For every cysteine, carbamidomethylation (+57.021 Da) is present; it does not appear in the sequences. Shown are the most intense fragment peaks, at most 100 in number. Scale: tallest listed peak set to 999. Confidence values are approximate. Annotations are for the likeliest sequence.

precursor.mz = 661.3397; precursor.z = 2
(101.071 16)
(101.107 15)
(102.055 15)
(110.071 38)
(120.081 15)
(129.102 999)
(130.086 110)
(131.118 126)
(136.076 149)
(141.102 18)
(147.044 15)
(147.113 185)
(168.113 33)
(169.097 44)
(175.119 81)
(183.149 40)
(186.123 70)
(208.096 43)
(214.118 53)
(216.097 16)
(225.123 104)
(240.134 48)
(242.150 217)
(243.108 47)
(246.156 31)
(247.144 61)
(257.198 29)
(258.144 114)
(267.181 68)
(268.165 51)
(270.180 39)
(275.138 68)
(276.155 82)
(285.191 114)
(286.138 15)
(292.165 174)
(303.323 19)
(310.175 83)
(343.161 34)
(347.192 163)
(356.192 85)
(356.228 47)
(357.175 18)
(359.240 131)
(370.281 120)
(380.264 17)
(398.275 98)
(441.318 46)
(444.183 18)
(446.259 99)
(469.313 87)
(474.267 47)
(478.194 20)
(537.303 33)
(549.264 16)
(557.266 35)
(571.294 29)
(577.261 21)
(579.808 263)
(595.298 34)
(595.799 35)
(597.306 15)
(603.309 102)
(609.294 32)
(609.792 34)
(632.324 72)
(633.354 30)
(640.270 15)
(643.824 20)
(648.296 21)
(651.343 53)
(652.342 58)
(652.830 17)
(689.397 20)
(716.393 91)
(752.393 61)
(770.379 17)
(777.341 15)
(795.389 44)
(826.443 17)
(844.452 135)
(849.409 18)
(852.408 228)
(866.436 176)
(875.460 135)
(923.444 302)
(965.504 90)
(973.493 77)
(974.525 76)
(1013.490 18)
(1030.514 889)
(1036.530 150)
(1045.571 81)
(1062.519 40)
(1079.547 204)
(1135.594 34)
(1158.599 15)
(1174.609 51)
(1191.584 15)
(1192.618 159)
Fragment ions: y9 at 1030.514 | y10++ at 579.808 | b2 at 292.165 | imm. Y at 136.076 | y7 at 844.452 | y3 at 359.240 | y5 at 603.309 | y6 at 716.393 | y1 at 175.119 | y8 at 973.493 | b2-NH3 at 275.138 | y4 at 474.267 | y2 at 246.156 | y10-NH3++ at 571.294 | y9-NH3 at 1013.490 | y7-H2O at 826.443 | p-NH3++ at 652.830 | imm. Q at 101.071 | imm. K at 101.107 | y10 at 1158.599 | imm. E at 102.055
Leading candidate: YKGEQIEDIAR
Confidence in the match: very high, 99%
Mods: none
Chemical formula: C57H92N16O20
Bonds covered: 10 of 10
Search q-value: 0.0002

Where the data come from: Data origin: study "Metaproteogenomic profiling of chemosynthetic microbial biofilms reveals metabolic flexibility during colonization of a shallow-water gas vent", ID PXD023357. The proteins were cleaved with trypsin.